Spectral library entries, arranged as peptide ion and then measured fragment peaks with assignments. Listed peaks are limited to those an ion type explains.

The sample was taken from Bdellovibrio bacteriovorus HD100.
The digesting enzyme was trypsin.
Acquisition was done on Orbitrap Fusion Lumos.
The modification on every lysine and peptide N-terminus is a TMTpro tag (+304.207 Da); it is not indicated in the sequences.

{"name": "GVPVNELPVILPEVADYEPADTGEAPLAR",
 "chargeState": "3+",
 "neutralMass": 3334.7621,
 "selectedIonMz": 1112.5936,
 "mzs": [169.133, 175.119, 197.128, 227.102, 244.091, 310.211, 311.171, 326.170, 397.207, 423.296, 433.308, 440.212, 456.291, 461.303, 512.234, 527.329, 657.424, 675.297, 713.392, 771.466, 814.438, 872.510, 900.508, 929.469, 985.599, 1013.592, 1097.555, 1209.716, 1210.712, 1226.598, 1322.800, 1389.660, 1390.670, 1435.884, 1436.885, 1504.693, 1505.694, 1575.730, 1576.721, 1900.882, 1901.892],
 "intensities": [0.13, 0.04, 0.26, 0.15, 0.16, 0.31, 0.07, 0.16, 0.06, 0.08, 0.07, 0.11, 0.25, 0.74, 0.16, 0.20, 0.41, 0.05, 0.04, 0.14, 0.39, 0.06, 0.66, 0.08, 0.10, 1.00, 0.80, 0.12, 0.13, 0.13, 0.10, 0.15, 0.17, 0.11, 0.14, 0.08, 0.10, 0.09, 0.13, 0.19, 0.39],
 "assignment": ["int VP-28", "y1", "int VP", "int PE", "int NE", "int LPV", "int PVN", "int PEV", "int PEVA", "int LPVI", "a2", "int PVNE", "y4", "b2", "int PEVAD", "y5", "b4", "int PEVADY", "y7", "b5", "y8", "a6", "b6", "y9", "a7", "b7", "y11", "b9", "b9+i", "y12", "b10", "y13", "y13+i", "b11", "b11+i", "y14", "y14+i", "y15", "y15+i", "y18", "y18+i"]}
Confidence in the match: very high

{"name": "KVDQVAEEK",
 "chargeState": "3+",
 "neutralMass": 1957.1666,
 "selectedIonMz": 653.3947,
 "mzs": [305.214, 369.261, 418.795, 451.319, 476.309, 540.338, 580.358, 589.872, 625.391, 647.391, 689.912, 691.394, 709.404, 737.513, 754.433, 780.441, 879.510, 951.612, 990.538, 1007.568, 1079.664, 1122.594, 1178.734, 1221.666, 1249.782, 1378.821],
 "intensities": [0.15, 0.15, 0.10, 0.50, 1.00, 0.57, 0.25, 0.44, 0.27, 0.09, 0.22, 0.05, 0.29, 0.08, 0.16, 0.58, 0.15, 0.13, 0.11, 0.30, 0.09, 0.15, 0.09, 0.14, 0.07, 0.05],
 "assignment": ["intact tag", "b1^2", "b2^2", "y1", "b3^2", "b4^2", "y2", "b5^2", "b6^2", "parent-18^3", "b7^2", "y3-18", "y3", "b1", "b8^2", "y4", "y5", "b3", "y6-17", "y6", "b4", "y7", "b5", "y8", "b6", "b7"]}
Confidence in the match: very high